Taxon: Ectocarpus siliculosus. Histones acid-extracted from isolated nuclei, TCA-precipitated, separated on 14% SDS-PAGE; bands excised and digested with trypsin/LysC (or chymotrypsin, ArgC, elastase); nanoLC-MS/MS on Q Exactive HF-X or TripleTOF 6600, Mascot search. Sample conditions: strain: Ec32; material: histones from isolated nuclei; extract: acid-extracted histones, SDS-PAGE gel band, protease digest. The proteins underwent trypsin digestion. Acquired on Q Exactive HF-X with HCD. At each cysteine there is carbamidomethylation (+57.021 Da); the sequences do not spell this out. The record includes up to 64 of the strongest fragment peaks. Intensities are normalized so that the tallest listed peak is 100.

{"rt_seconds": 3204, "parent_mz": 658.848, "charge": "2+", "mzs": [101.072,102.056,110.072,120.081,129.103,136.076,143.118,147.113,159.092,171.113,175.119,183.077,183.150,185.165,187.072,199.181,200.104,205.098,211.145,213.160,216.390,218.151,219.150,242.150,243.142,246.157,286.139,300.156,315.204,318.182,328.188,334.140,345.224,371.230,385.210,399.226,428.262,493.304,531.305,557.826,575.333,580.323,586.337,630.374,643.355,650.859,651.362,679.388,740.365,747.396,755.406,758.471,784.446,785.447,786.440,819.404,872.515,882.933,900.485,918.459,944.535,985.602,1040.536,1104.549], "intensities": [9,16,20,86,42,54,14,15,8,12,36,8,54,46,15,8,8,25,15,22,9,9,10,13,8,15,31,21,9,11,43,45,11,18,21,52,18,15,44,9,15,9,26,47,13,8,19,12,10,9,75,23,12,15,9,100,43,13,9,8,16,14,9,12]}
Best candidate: VIDAVPSVDM(ox)VR, probability 70% / other, probability 30%
Measured neutral mass: 1315.681 Da
Assignments: 175.119 = y1, 819.404 = y7, 213.160 = b2, 328.188 = b3, 399.226 = b4, 755.406 = y7-CH4SO, 1040.536 = y10-CH4SO, 185.165 = a2, 371.230 = a4, 286.139 = int(DAV), 300.156 = int(IDA)